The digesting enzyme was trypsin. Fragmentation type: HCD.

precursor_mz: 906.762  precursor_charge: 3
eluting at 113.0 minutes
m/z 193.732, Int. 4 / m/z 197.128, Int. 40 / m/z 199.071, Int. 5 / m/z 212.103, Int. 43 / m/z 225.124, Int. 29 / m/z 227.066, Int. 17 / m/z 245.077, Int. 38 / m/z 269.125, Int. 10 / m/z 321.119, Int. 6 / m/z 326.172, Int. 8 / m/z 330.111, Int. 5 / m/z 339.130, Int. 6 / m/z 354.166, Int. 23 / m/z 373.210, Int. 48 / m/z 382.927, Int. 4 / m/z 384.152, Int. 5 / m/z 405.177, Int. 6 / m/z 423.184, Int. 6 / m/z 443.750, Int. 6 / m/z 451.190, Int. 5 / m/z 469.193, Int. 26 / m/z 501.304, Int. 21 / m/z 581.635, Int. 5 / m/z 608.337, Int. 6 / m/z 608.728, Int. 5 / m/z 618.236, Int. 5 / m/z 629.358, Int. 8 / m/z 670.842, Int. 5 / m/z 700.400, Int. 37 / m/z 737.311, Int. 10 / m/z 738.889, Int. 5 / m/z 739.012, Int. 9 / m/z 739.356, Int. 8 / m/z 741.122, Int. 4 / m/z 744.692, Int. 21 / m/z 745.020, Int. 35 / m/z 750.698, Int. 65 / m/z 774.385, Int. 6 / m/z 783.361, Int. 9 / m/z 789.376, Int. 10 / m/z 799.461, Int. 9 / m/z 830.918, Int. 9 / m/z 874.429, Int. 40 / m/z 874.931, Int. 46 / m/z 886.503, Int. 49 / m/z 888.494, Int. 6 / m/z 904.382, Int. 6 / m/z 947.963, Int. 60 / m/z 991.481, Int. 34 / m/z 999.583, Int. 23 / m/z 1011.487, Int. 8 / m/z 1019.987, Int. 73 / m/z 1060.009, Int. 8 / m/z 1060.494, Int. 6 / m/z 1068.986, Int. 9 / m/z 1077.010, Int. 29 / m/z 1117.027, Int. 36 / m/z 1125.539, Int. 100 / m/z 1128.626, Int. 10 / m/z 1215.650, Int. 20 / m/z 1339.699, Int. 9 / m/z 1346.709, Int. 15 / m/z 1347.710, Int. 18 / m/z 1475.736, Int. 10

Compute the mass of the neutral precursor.
Multiplying (m/z − 1.00728) by 3 gives a neutral mass of 2717.264 Da.

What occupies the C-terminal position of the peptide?
Lysine, i.e. K.

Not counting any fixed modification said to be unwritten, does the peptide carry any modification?
The answer is yes: cyclisation to pyroglutamate on the N-terminus.

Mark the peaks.
- y3, 373.210
- y4, 501.304
- y5, 629.358
- y6, 700.400
- y7, 799.461
- y8, 886.503
- y8^2, 443.750
- y9, 999.583
- y10, 1128.626
- y11, 1215.650
- y11^2, 608.337
- y12, 1346.709
- y13, 1475.736
- y15^2, 830.918
- y16^2, 874.429
- y17^2, 947.963
- y18^2, 991.481
- y19^2, 1019.987
- y20^2, 1077.010
- y21^2, 1125.539
- b2, 225.124
- b3, 354.166
- b4, 469.193
- b7, 737.311
- y19-NH3^2, 1011.487
- y21-NH3^2, 1117.027
- a2, 197.128
- a3, 326.172
- PN internal, 212.103
- ED-H2O internal, 227.066
- ED internal, 245.077
- PNG internal, 269.125
- DPNG internal, 384.152
- y16^2 isotope, 874.931
- y12 isotope, 1347.710

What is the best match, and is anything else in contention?
(pyro)-QLEDPNGSFSNAEMSELSVAQKPEK (99%)

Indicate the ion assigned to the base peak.
The peak at m/z 1125.539 is y21^2: the last 21 residues (PNGSFSNAEMSELSVAQKPEK), charge 2+.

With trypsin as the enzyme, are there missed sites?
No site was missed.

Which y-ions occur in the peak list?
y3, y4, y5, y6, y7, y8, y9, y10, y11, y12, y13, y15, y16, y17, y18, y19, y20 and y21.